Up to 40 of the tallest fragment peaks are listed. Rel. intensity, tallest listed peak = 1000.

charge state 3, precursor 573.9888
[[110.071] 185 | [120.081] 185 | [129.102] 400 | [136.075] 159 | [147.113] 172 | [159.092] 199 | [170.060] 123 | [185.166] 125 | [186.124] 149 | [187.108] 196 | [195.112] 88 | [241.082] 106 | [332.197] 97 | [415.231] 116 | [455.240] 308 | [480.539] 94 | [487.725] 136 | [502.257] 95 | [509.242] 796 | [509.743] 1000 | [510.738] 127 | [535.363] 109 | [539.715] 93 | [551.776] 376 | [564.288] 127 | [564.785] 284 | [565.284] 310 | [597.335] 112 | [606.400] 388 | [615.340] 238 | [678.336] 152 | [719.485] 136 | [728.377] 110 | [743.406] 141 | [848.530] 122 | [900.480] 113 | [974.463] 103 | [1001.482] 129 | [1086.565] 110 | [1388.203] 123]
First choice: K[+58.0055]VESLQEEIAFLKK - 75%
Peaks accounted for:
  120.081 imm. F
  129.102 y1-H2O
  147.113 y1
  332.197 internal IAF
  502.257 b4
  535.363 y4
  597.335 b5-H2O
  606.400 y5
  615.340 b5
  719.485 y6
  743.406 b6
  848.530 y7
  1001.482 b8

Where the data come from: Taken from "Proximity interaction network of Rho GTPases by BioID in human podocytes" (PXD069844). Material from Homo sapiens was analysed. Conditions of this sample: material: immortalized podocytes, streptavidin pulldown. The peptides come from proteins digested with trypsin. Recorded on Orbitrap Fusion.